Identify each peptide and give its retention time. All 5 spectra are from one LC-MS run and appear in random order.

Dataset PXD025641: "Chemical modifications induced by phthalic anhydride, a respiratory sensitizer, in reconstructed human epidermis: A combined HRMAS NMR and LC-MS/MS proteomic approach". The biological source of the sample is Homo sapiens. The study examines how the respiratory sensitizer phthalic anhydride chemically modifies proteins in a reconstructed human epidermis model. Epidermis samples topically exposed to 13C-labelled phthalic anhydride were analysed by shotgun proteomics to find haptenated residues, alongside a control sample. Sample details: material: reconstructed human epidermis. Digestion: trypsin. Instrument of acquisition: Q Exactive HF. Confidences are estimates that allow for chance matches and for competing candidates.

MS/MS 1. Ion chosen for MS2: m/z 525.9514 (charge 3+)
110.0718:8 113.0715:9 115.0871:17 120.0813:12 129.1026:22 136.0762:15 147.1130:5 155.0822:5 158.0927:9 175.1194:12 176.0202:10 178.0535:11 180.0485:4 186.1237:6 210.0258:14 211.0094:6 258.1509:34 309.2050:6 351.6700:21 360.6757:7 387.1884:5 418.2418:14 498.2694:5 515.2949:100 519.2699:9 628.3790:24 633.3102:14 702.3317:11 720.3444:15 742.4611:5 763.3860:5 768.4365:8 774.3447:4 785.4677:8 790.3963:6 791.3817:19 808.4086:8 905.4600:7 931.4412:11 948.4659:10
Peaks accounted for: 175.1194: y(1)+; 418.2418: y(4)+; 515.2949: y(5)+; 258.1509: y(5)++; 628.3790: y(6)+; 785.4677: y(7)+; 519.2699: b(5)+; 633.3102: b(6)+; 720.3444: b(7)+; 360.6757: b(7)++; 791.3817: b(8)+; 948.4659: b(9)+; 158.0927: y(1)-NH3+; 498.2694: y(5)-NH3+; 768.4365: y(7)-NH3+; 702.3317: b(7)-H2O+; 351.6700: b(7)-H2O++; 387.1884: b(8)-H2O++; 931.4412: b(9)-NH3+; 763.3860: a(8)+; 155.0822: int(PG); 120.0813: imm F
Putative peptide: RGFSANSAR[Deamidated]LPGVSR [90%]
Eluted at 68.6 min

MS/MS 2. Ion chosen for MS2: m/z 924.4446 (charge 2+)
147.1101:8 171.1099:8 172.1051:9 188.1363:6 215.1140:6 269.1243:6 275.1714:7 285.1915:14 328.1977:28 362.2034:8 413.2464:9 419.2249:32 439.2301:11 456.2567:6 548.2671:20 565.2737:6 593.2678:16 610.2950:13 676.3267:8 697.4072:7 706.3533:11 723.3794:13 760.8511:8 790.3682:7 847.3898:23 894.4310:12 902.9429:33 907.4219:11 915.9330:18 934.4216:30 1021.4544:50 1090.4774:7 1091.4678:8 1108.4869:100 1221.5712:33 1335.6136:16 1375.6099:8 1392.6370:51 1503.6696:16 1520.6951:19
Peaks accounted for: 275.1714: y(2)+; 362.2034: y(3)+; 419.2249: y(4)+; 548.2671: y(5)+; 676.3267: y(6)+; 790.3682: y(7)+; 847.3898: y(8)+; 934.4216: y(9)+; 1021.4544: y(10)+; 1108.4869: y(11)+; 1221.5712: y(12)+; 1335.6136: y(13)+; 1392.6370: y(14)+; 1520.6951: y(15)+; 760.8511: y(15)++; 171.1099: b(2)+; 328.1977: b(3)+; 456.2567: b(4)+; 1090.4774: y(11)-H2O+; 1091.4678: y(11)-NH3+; 1375.6099: y(14)-NH3+; 1503.6696: y(15)-NH3+; 439.2301: b(4)-NH3+; 610.2950: b(6)-NH3+; 723.3794: b(7)-NH3+; 915.9330: precursor-NH3++; 215.1140: int(GR[Deamidated])
Putative peptide: LGR[Deamidated]QGNLSSSGNQEGSQK [90%]
Eluted at 38.1 min

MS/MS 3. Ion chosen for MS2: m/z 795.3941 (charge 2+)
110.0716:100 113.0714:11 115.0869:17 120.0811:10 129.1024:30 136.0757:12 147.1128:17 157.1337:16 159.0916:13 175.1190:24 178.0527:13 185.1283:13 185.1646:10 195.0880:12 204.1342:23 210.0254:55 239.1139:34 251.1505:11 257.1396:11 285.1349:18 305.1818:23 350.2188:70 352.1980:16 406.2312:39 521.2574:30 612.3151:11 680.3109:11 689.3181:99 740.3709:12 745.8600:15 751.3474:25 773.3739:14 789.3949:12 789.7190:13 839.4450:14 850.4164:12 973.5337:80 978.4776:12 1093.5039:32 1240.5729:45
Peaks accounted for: 147.1128: y(1)+; 204.1342: y(2)+; 305.1818: y(3)+; 406.2312: y(4)+; 521.2574: y(5)+; 751.3474: y(7)+; 850.4164: y(8)+; 978.4776: y(9)+; 1093.5039: y(10)+; 1240.5729: y(11)+; 689.3181: y(12)++; 745.8600: y(13)++; 350.2188: b(3)+; 612.3151: b(5)+; 740.3709: b(6)+; 839.4450: b(7)+; 129.1024: y(1)-H2O+; 680.3109: y(12)-H2O++; 185.1646: a(2)+; 251.1505: int(LH); 257.1396: int(HF-CO); 285.1349: int(HF); 110.0716: imm H; 120.0811: imm F
Putative peptide: VLHFDQVTEN[Deamidated]TTGK [99%]
Eluted at 70.3 min

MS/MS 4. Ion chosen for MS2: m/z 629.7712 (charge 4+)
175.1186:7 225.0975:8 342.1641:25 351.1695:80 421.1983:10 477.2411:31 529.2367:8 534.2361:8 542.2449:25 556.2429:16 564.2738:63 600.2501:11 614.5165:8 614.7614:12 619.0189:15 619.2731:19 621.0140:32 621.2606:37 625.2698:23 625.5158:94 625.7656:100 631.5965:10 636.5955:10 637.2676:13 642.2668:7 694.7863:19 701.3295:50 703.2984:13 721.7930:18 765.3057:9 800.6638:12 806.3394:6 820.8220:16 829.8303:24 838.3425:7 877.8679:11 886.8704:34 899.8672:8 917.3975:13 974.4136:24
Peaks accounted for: 175.1186: y(1)+; 477.2411: y(5)+; 564.2738: y(6)+; 703.2984: y(13)++; 806.3394: y(22)+++; 701.3295: b(6)+; 351.1695: b(6)++; 917.3975: b(8)+; 974.4136: b(9)+; 556.2429: b(10)++; 721.7930: b(13)++; 765.3057: b(14)++; 829.8303: b(15)++; 421.1983: y(8)-NH3++; 529.2367: y(10)-NH3++; 694.7863: y(13)-NH3++; 342.1641: b(6)-H2O++; 820.8220: b(15)-H2O++; 899.8672: b(16)-NH3++; 625.2698: precursor-H2O++++; 625.5158: precursor-NH3++++; 225.0975: int(HS); 625.7656: precursor-NH3++++ isotope
Putative peptide: VSQDRDSEGHSEDSER[Deamidated]HSGSASR [90%]
Eluted at 16.5 min

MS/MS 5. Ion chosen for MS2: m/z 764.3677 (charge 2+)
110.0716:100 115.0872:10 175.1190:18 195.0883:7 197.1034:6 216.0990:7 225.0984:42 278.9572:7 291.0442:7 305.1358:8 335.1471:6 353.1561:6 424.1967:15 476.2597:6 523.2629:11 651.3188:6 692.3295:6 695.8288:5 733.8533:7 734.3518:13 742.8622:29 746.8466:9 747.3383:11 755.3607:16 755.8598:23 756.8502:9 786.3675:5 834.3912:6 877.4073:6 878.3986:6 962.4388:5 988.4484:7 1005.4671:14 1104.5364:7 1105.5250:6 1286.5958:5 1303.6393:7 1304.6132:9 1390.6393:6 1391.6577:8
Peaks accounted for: 175.1190: y(1)+; 476.2597: y(4)+; 692.3295: y(6)+; 877.4073: y(8)+; 1005.4671: y(9)+; 1104.5364: y(10)+; 1303.6393: y(12)+; 1390.6393: y(13)+; 695.8288: y(13)++; 225.0984: b(2)+; 353.1561: b(3)+; 424.1967: b(4)+; 523.2629: b(5)+; 651.3188: b(6)+; 988.4484: y(9)-NH3+; 1286.5958: y(12)-NH3+; 335.1471: b(3)-H2O+; 197.1034: a(2)+; 755.3607: precursor-H2O++; 755.8598: precursor-NH3++; 216.0990: int(SQ); 110.0716: imm H
Putative peptide: HSQAVQGQSEGSR[Deamidated]R [90%]
Eluted at 12.9 min